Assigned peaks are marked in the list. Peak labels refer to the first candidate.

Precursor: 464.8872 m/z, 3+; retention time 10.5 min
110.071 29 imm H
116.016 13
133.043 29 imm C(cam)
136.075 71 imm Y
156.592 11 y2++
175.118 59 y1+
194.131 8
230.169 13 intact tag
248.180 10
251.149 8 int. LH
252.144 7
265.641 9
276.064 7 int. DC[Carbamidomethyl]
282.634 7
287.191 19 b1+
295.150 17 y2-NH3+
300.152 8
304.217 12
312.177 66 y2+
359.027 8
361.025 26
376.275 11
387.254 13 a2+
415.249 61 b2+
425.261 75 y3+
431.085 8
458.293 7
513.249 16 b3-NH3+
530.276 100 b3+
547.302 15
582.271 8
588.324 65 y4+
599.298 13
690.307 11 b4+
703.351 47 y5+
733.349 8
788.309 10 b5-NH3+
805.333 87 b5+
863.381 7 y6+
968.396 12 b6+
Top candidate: [TMT6plex]-GQDC[Carbamidomethyl]DYLHR
How sure: 99%
Alternatives: none
Modified residues: a TMT 6/10/11-plex tag on the N-terminus and carbamidomethylation on C4; Molecular formula: C55[13C]4H90N17[15N]O19S; Monoisotopic mass: 1391.6455 Da; Matched intensity: 82%; Backbone bonds with an ion: 8 of 8; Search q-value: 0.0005; Source protein: Pre-mRNA-splicing factor CWC2 (CTHT_0028670, G0S7S7); Position in protein: 131-139; Species: Chaetomium thermophilum; Measured neutral mass: 1391.640 Da; Order not shown by the fragments: none

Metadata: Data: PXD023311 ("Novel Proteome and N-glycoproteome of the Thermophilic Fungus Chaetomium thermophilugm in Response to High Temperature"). The sample was obtained from Thermochaetoides thermophila. Sample details: strain: CGMCC 3.17990; material: mycelium; medium: CCM medium; time: 3 days growth; temperature: 30, 50 and 55 °C mixed in one TMT set; fraction: 5. Proteolysis: trypsin. Instrument: Q Exactive Plus, HCD.